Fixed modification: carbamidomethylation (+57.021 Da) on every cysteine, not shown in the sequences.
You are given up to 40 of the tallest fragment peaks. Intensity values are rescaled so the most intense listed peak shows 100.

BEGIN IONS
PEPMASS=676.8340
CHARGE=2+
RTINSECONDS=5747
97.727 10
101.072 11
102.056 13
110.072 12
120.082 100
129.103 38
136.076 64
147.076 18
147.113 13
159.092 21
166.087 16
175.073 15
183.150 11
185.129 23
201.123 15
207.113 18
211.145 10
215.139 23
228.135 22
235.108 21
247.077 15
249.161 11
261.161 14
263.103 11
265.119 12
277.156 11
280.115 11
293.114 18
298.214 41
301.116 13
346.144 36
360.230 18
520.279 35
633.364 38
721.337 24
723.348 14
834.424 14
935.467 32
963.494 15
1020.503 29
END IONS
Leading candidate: SSSGVTLWDCIK, probability 90%
Modifications: only the fixed ones
Elemental formula: C58H93N15O20S
Precursor mass error: +6.8 ppm
Matched intensity: 21%
Bonds covered: 5 of 11
Precursor neutral mass: 1351.653 Da
Peak annotations:
m/z 129.103: y1-18
m/z 935.467: y7
m/z 721.337: y5
m/z 159.092: imm. W
m/z 147.076: a2
m/z 175.073: b2
m/z 834.424: y6
m/z 301.116: b4-18
m/z 147.113: y1

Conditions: Taxonomy: Nematostella vectensis. Digestion was done with trypsin. MS instrument: Q Exactive | fragmentation: HCD.